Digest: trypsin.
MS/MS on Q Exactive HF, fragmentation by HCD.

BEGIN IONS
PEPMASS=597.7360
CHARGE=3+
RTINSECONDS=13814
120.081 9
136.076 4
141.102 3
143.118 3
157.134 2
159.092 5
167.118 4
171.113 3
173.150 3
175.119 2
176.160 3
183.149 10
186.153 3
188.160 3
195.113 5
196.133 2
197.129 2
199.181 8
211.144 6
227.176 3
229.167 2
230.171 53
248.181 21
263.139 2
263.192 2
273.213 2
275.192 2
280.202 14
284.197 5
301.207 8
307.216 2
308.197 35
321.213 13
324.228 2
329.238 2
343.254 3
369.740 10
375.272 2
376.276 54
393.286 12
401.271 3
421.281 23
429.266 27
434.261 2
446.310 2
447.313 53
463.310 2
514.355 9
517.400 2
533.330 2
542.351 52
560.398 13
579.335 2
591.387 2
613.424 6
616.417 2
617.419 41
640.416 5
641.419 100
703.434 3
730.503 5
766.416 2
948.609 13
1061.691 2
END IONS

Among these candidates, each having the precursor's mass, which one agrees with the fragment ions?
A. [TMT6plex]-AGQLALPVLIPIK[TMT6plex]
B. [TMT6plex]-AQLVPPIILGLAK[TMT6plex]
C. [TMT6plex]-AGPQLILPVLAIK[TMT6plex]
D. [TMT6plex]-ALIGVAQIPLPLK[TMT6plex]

[TMT6plex]-AQLVPPIILGLAK[TMT6plex], option B. Tally of matched b and y ions: 2 for A, 11 for B, 3 for C and 2 for D.

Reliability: almost certain
Identified fragments: b4 at 641.419 | y1 at 376.276 | tag ion at 230.171 | y2 at 447.313 | b3 at 542.351 | y4 at 617.419 | int. PPI at 308.197 | b2 at 429.266 | int. PPII at 421.281 | y3 at 560.398 | b7 at 948.609 | int. PI-CO at 183.149 | a3 at 514.355 | int. II-CO at 199.181 | b1 at 301.207 | a4 at 613.424 | int. PI at 211.144 | y5 at 730.503 | int. PP at 195.113 | int. ILG at 284.197 | int. PP-CO at 167.118 | int. II at 227.176 | int. LG at 171.113 | int. LG-CO at 143.118 | a2 at 401.271 | a1 at 273.213 | int. PII at 324.228 | int. VP at 197.129 | int. PPIILG at 591.387 | b8 at 1061.691